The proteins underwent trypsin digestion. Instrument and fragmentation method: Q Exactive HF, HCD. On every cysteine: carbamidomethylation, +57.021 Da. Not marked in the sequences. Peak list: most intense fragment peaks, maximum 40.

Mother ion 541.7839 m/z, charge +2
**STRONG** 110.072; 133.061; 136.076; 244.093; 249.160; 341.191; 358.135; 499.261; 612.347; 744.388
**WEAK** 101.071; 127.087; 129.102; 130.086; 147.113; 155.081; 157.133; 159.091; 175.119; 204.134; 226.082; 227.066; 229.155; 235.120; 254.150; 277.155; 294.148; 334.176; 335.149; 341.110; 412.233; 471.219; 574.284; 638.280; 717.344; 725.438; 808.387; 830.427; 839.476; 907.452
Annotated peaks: 110.072 (imm H); 244.093 (b2); 499.261 (y5); 612.347 (y6); 341.191 (y3); 358.135 (b3); 129.102 (y1-H2O); 839.476 (y8); 101.071 (imm Q); 227.066 (b2-NH3); 147.113 (y1); 204.134 (y2); 226.082 (b2-H2O); 130.086 (y1-NH3); 725.438 (y7); 341.110 (b3-NH3); 412.233 (y4); 471.219 (b4)
Rank 1: DQNLISAHGK
Match probability: 0.99
Modified residues: none
Elemental formula: C45H75N15O16
Theoretical neutral mass: 1081.5516 Da
Intensity explained: 44%
Bond coverage: 8 of 9
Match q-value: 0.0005
Precursor neutral mass: 1081.553 Da
Order taken from the database: D1-Q2